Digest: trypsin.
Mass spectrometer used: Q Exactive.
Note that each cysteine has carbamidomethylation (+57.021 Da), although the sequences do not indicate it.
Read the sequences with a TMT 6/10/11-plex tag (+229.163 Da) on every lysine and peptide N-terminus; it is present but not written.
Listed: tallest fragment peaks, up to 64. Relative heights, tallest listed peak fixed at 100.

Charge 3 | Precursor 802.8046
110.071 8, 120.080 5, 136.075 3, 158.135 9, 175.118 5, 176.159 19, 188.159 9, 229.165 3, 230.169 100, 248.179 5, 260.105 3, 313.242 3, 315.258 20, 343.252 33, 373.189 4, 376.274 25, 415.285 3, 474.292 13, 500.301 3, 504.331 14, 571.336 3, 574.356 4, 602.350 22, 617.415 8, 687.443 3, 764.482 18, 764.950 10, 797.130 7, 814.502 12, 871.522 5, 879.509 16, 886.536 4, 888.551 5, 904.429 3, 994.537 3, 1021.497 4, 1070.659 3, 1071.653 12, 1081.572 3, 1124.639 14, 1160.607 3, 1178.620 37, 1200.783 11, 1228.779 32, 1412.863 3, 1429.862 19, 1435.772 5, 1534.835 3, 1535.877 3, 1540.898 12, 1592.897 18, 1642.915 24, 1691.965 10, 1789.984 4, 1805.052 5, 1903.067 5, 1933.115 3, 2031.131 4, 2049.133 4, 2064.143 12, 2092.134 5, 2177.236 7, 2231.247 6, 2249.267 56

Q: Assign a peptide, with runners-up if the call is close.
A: IMQLVGKPSDDFLQK
Confidence: 99%

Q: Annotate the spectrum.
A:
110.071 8 unassigned, 120.080 5 Imm-F, 136.075 3 unassigned, 158.135 9 unassigned, 175.118 5 unassigned, 176.159 19 unassigned, 188.159 9 unassigned, 229.165 3 unassigned, 230.169 100 intact tag, 248.179 5 unassigned, 260.105 3 MQ internal, 313.242 3 unassigned, 315.258 20 a1, 343.252 33 b1, 373.189 4 MQL internal, 376.274 25 y1, 415.285 3 GK internal, 474.292 13 b2, 500.301 3 unassigned, 504.331 14 y2, 571.336 3 unassigned, 574.356 4 a3, 602.350 22 b3, 617.415 8 y3, 687.443 3 unassigned, 764.482 18 y4, 764.950 10 unassigned, 797.130 7 precursor-NH3^3, 814.502 12 b5, 871.522 5 b6, 879.509 16 y5, 886.536 4 unassigned, 888.551 5 unassigned, 904.429 3 unassigned, 994.537 3 y6, 1021.497 4 unassigned, 1070.659 3 unassigned, 1071.653 12 unassigned, 1081.572 3 y7, 1124.639 14 unassigned, 1160.607 3 y8-H2O, 1178.620 37 y8, 1200.783 11 a7, 1228.779 32 b7, 1412.863 3 b9, 1429.862 19 unassigned, 1435.772 5 unassigned, 1534.835 3 unassigned, 1535.877 3 y9, 1540.898 12 unassigned, 1592.897 18 y10, 1642.915 24 b11, 1691.965 10 y11, 1789.984 4 b12, 1805.052 5 y12, 1903.067 5 b13, 1933.115 3 y13, 2031.131 4 b14, 2049.133 4 unassigned, 2064.143 12 y14, 2092.134 5 unassigned, 2177.236 7 unassigned, 2231.247 6 unassigned, 2249.267 56 unassigned

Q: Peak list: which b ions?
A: b1, b2, b3, b5, b6, b7, b9, b11, b12, b13 and b14.

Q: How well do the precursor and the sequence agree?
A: The deviation from the calculated m/z of 802.8060 is -1.7 ppm.

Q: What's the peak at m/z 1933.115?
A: The peak at m/z 1933.115 is the ion y13, which here means the last 13 residues (QLVGKPSDDFLQK), charge 1+.